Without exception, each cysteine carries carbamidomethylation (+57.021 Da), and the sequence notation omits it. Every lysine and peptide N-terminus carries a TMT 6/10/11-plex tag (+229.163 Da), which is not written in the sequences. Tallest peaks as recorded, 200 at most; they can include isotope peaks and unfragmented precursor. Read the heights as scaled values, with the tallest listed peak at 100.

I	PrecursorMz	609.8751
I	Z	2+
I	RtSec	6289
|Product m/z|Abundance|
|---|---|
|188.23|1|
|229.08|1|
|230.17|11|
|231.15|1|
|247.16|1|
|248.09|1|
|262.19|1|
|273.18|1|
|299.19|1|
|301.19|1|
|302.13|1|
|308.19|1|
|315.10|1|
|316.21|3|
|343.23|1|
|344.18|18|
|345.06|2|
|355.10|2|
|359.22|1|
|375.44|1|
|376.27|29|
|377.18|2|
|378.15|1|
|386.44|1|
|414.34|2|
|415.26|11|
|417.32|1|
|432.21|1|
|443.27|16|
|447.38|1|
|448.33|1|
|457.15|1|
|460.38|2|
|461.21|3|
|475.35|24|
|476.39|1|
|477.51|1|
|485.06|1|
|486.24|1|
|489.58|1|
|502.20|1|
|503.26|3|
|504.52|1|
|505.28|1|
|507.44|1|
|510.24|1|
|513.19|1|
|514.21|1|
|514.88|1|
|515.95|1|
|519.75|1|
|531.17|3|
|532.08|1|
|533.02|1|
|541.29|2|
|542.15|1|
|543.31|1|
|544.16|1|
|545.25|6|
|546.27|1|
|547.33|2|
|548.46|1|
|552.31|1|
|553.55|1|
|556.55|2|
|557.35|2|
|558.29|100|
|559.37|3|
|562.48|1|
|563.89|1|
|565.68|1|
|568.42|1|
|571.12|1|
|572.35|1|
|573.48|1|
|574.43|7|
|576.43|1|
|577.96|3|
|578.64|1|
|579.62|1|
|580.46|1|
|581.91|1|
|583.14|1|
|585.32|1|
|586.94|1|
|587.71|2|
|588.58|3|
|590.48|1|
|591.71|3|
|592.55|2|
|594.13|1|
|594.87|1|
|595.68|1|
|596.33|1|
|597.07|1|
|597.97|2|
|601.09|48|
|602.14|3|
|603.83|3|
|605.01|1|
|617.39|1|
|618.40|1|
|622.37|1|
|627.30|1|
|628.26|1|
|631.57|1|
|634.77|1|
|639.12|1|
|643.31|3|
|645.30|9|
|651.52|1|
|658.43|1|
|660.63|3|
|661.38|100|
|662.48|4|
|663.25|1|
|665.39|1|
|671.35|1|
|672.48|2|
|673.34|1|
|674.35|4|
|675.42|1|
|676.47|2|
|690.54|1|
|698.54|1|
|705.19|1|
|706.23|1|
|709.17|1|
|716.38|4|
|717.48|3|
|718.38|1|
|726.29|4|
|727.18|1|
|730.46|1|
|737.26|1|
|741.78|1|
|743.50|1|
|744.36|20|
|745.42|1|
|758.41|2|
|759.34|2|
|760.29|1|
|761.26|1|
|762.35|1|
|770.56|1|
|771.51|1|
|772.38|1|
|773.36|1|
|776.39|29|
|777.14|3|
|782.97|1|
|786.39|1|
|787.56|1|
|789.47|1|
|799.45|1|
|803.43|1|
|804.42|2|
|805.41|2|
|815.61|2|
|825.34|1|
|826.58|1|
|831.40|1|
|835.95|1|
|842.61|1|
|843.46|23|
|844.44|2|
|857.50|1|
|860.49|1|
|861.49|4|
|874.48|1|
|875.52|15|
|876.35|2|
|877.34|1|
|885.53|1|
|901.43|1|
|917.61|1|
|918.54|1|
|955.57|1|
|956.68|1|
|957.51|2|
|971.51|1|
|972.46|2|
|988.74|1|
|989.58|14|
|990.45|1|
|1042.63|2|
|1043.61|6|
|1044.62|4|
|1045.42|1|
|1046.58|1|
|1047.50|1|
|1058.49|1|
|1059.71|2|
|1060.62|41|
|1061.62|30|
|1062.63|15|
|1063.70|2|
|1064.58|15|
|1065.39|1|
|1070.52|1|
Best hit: NVDSVVK (confidence 99%)
Modified residues: only the fixed ones; Monoisotopic mass: 1217.7385 Da; Error: -2.4 ppm; Bond coverage: 6 of 6; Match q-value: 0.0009
What each peak is:
558.29,b3
661.38,y4
601.09,p-H2O 2+
776.39,y5
376.27,y1
475.35,y2
843.46,b6
744.36,b5
344.18,b1
443.27,b2
875.52,y6
415.26,a2
645.30,b4
574.43,y3
726.29,b5-H2O
716.38,a5
662.48,y4 isotope
316.21,a1
559.37,b3 isotope
541.29,b3-NH3
557.35,y3-NH3
844.44,b6 isotope
876.35,y6 isotope
377.18,y1 isotope
745.42,b5 isotope
476.39,y2 isotope
727.18,b5-H2O isotope
542.15,b3-NH3 isotope

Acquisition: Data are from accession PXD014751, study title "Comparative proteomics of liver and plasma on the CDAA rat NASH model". Species of origin: Rattus norvegicus. Sample conditions: strain: Han Wistar (RjHan:WI); time: 12 weeks on diet; diet: CDAA and CSAA animals mixed in one TMT plex. Cleavage enzyme: trypsin. Instrument = Orbitrap Fusion Lumos; fragmentation = CID. Fragments were measured at unit resolution, so match them within 0.5 m/z.